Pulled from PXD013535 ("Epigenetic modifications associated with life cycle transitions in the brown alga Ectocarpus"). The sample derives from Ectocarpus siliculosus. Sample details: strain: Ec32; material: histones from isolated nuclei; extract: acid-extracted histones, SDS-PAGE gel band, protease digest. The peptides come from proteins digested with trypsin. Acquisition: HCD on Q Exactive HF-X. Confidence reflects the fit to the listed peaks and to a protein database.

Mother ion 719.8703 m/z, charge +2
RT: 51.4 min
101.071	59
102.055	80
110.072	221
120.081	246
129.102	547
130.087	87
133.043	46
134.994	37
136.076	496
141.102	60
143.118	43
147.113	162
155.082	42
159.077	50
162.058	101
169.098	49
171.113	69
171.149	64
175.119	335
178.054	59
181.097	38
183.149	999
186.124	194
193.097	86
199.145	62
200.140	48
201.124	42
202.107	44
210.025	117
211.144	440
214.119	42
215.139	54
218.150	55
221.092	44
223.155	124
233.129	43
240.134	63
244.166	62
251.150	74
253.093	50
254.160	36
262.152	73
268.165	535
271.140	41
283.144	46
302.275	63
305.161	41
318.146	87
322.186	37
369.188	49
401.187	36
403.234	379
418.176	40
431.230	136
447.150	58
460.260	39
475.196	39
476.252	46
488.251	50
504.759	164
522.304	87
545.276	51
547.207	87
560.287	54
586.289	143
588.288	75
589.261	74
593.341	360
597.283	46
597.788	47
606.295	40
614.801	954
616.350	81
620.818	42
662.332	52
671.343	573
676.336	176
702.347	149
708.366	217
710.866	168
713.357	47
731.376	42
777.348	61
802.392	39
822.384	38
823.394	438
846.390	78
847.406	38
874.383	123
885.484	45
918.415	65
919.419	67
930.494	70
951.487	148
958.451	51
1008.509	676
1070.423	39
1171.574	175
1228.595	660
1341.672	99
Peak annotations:
y1 +R: 175.119
y2 +F: 322.186
y4 +SL: 522.304
y5 +A: 593.341
y6 +D: 708.366
y7 +D: 823.394
y8 +K: 951.487
y8^2: 476.252
y9 +G: 1008.509
y9^2: 504.759
y10 +Y: 1171.574
y10^2: 586.289
y11 +G: 1228.595
y11^2: 614.801
y12 +L: 1341.672
y12^2: 671.343
b2 +PL: 211.144
b3 +G: 268.165
b4 +Y: 431.230
b5 +G: 488.251
b6 +K: 616.350
b7 +D: 731.376
y2-NH3: 305.161
y12-H2O^2: 662.332
b7-H2O: 713.357
a2: 183.149
a4: 403.234
p-H2O^2: 710.866
internal LG-CO: 143.118
internal AS: 159.077
internal LG: 171.113
internal GK: 186.124
internal GY-CO: 193.097
internal SL: 201.124
internal GY: 221.092
Imm-F: 120.081
Imm-Y: 136.076
Hits:
1. PLGYGKDDASLFR (prob. 99%)
Modifications: none; Chemical formula: C65H99N17O20; Mass error: +0.6 ppm; Share of listed intensity explained: 67%; Backbone bonds with an ion: 11 of 12; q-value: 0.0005; Protein: Light harvesting complex protein (LHCP29, D7FPU8); Location: 61-73; Species: Ectocarpus siliculosus; Precursor neutral mass: 1437.726 Da; Order taken from the database: S10-L11